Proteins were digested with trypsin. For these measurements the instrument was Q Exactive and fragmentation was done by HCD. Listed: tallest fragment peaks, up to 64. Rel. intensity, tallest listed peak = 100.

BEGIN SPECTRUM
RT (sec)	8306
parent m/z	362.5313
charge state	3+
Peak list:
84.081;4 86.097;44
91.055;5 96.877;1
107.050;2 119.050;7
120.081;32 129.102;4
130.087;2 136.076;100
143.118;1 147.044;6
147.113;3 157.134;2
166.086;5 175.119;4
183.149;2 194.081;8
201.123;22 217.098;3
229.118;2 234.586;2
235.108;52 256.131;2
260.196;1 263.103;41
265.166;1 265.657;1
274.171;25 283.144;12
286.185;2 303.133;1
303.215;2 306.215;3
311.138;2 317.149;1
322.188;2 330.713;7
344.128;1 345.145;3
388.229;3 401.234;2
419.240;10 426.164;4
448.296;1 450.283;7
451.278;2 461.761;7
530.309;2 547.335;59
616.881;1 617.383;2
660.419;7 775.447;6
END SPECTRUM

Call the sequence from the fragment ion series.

Charge 3+ and m/z 362.5313 put the neutral mass of the precursor at 1084.572 Da.

Stepping through the y ions from the C-terminus, beginning from water plus a proton (19.018):
y1 147.113: +128.095 = K
y2 303.215: +156.102 = R
y3 450.283: +147.068 = F
y4 547.335: +97.052 = P
y5 660.419: +113.084 = L/I
y6 775.447: +115.028 = D
Spacing between the final y ion and MH+: 310.13 = possibly F + Y (order not shown)

b ions in order from the N-terminus, measured from a proton (1.007):
b2 311.138: +310.131 = possibly F + Y (order not shown)
b3 426.164: +115.026 = D

Putting the steps together: <gap 310.131>DLPFRK. This is not a full sequence. I and L are not distinguished.

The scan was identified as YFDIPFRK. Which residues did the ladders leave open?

The gap of 310.131 is YF, calculated 310.132.
Peptide mass: 1084.571 Da (calculated).

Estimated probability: 99%
Labelled peaks: 136.076 Imm-Y, 547.335 y4+, 235.108 int FD-CO, 86.097 Imm-L/I, 263.103 int FD, 120.081 Imm-F, 274.171 y4++, 201.123 int DI-CO, 283.144 a2+, 461.761 y7++, 660.419 y5+, 330.713 y5++, 450.283 y3+, 775.447 y6+, 84.081 Imm-K-NH3, 129.102 y1-H2O+, 426.164 b3+, 147.113 y1+, 388.229 y6++, 530.309 y4-NH3+, 229.118 int DI, 130.087 y1-NH3+, 311.138 b2+, 286.185 y2-NH3+, 303.215 y2+, 265.657 y4-NH3++